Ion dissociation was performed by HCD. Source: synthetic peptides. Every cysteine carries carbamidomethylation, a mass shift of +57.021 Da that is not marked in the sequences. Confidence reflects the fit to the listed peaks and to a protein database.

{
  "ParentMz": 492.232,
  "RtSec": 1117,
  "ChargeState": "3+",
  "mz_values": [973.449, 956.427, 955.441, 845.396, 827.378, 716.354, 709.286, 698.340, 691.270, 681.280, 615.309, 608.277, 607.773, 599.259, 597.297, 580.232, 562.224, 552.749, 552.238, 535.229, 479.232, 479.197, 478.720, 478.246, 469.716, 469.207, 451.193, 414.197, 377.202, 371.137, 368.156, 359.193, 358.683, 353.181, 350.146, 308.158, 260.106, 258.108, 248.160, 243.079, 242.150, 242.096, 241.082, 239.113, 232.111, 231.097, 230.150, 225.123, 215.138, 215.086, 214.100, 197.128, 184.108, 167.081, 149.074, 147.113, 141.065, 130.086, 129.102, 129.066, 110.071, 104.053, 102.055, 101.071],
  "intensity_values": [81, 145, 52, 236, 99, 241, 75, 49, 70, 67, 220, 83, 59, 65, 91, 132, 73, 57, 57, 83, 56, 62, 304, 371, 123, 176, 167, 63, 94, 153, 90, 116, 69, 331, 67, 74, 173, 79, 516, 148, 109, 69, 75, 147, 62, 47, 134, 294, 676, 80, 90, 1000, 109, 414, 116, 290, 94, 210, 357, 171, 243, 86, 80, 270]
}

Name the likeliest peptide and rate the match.
ELQMQETHTETK, 0.99

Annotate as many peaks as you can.
147.113  y1
248.160  y2
377.202  y3
478.246  y4
615.309  y5
308.158  y5++
716.354  y6
358.683  y6++
845.396  y7
973.449  y8
552.749  y9++
129.102  y1-H2O
130.086  y1-NH3
230.150  y2-H2O
359.193  y3-H2O
597.297  y5-H2O
698.340  y6-H2O
827.378  y7-H2O
414.197  y7-H2O++
955.441  y8-H2O
956.427  y8-NH3
478.720  y8-NH3++
607.773  y10-H2O++
608.277  y10-NH3++
225.123  b2-H2O
353.181  b3-H2O
102.055  a1
215.138  a2
231.097  internal-ET
232.111  internal-QM-CO
239.113  internal-TH
242.150  internal-LQ
258.108  internal-QE
260.106  internal-QM
350.146  internal-ETH-H2O
368.156  internal-ETH
469.207  internal-ETHT
101.071  immonium Q
104.053  immonium M
110.071  immonium H